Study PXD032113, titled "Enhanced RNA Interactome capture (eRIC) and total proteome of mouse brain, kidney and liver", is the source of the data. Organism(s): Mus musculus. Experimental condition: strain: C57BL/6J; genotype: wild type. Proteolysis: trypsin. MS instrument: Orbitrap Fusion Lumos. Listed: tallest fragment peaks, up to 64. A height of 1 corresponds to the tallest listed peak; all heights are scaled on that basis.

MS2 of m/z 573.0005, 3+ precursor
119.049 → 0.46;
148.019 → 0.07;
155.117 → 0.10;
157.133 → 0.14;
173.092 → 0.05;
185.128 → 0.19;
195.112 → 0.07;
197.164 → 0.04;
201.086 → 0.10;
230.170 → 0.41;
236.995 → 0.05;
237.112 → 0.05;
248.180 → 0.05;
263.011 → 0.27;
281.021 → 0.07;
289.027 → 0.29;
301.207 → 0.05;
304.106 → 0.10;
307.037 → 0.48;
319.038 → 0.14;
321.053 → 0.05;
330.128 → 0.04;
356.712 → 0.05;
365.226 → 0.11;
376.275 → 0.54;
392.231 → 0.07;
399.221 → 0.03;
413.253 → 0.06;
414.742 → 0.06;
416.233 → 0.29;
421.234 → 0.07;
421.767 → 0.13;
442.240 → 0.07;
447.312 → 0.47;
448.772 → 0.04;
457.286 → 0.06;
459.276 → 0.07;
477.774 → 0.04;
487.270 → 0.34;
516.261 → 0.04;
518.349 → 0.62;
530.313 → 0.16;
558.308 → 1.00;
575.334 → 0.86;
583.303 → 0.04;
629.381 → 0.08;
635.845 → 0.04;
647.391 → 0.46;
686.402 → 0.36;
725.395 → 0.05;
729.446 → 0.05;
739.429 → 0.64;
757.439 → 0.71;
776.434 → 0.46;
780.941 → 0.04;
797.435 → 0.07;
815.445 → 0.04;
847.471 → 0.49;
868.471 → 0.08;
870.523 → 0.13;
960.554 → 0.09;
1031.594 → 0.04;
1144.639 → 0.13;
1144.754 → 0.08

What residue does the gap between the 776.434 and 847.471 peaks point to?
The distance between the peaks is 71.037, which fits the residue mass of alanine (A), 71.037.

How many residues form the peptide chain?
The peptide is 13 residues long.

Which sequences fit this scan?
ADAAK[TMT6plex]ALAEEAAK[TMT6plex]
Probability correct: 0.99

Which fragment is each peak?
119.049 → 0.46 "none";
148.019 → 0.07 "none";
155.117 → 0.10 "none";
157.133 → 0.14 "internal AL-CO";
173.092 → 0.05 "internal AE-CO";
185.128 → 0.19 "internal AL";
195.112 → 0.07 "none";
197.164 → 0.04 "none";
201.086 → 0.10 "internal AE";
230.170 → 0.41 "whole tag";
236.995 → 0.05 "none";
237.112 → 0.05 "none";
248.180 → 0.05 "none";
263.011 → 0.27 "none";
281.021 → 0.07 "none";
289.027 → 0.29 "none";
301.207 → 0.05 "none";
304.106 → 0.10 "none";
307.037 → 0.48 "none";
319.038 → 0.14 "none";
321.053 → 0.05 "none";
330.128 → 0.04 "internal AEE";
356.712 → 0.05 "none";
365.226 → 0.11 "none";
376.275 → 0.54 "y1";
392.231 → 0.07 "none";
399.221 → 0.03 "none";
413.253 → 0.06 "none";
414.742 → 0.06 "none";
416.233 → 0.29 "none";
421.234 → 0.07 "none";
421.767 → 0.13 "none";
442.240 → 0.07 "none";
447.312 → 0.47 "y2";
448.772 → 0.04 "none";
457.286 → 0.06 "none";
459.276 → 0.07 "none";
477.774 → 0.04 "none";
487.270 → 0.34 "none";
516.261 → 0.04 "none";
518.349 → 0.62 "y3";
530.313 → 0.16 "none";
558.308 → 1.00 "none";
575.334 → 0.86 "none";
583.303 → 0.04 "none";
629.381 → 0.08 "y4-H2O";
635.845 → 0.04 "b11^2";
647.391 → 0.46 "y4";
686.402 → 0.36 "b5";
725.395 → 0.05 "none";
729.446 → 0.05 "a6";
739.429 → 0.64 "b6-H2O";
757.439 → 0.71 "b6";
776.434 → 0.46 "y5";
780.941 → 0.04 "none";
797.435 → 0.07 "none";
815.445 → 0.04 "none";
847.471 → 0.49 "y6";
868.471 → 0.08 "none";
870.523 → 0.13 "b7";
960.554 → 0.09 "y7";
1031.594 → 0.04 "y8";
1144.639 → 0.13 "none";
1144.754 → 0.08 "none"

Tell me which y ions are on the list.
y1, y2, y3, y4, y5, y6, y7 and y8.

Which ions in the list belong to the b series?
b5, b6, b7 and b11.